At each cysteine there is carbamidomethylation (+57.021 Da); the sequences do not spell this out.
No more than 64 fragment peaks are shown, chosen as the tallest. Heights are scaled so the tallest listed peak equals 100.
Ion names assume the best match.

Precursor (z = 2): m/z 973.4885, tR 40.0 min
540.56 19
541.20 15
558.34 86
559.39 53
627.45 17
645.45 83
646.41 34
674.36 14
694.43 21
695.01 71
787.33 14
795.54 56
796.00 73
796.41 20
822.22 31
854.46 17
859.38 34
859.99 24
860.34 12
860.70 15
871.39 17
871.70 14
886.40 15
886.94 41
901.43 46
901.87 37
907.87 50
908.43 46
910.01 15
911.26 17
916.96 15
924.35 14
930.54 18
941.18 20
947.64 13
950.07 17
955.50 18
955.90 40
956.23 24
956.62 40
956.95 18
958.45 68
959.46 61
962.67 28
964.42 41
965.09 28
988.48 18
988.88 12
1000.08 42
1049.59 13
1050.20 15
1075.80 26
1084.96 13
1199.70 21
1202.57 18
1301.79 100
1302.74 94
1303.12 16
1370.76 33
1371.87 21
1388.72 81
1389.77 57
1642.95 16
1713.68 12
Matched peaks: b13 (1301.79); b13 M+1 (1302.74); y6 (558.34); y7 (645.45); b14 (1388.72); b10 (958.45); b14 M+1 (1389.77); y16(2+) (795.54); y18(2+) (901.43); p-H2O(2+) (964.42); y7 M+1 (646.41); b14-H2O or y14-NH3 (1370.76); y11 (1075.80); y14(2+) (694.43); b12 (1202.57); y10 (988.48); b9 (871.39); y7-H2O (627.45); b9-NH3 (854.46); b6-H2O (541.20)
Proposed peptide: SGPDSDGRVSPFVSPGVASK (prob. 90%)
PTMs: none
Monoisotopic mass: 1944.9541 Da
Share of listed intensity explained: 45%
Bonds covered: 8 of 19
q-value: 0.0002

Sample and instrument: Derived from Arabidopsis thaliana. Conditions of this sample: strain: Col-0; material: seedlings; time: 12 days growth; extract: Strep-Tactin affinity purification of TST-AGO1 complexes. The proteins had been digested by trypsin. MS instrument: Orbitrap Fusion | fragmentation: CID. Low-resolution MS/MS; allow 0.5 m/z on fragment masses.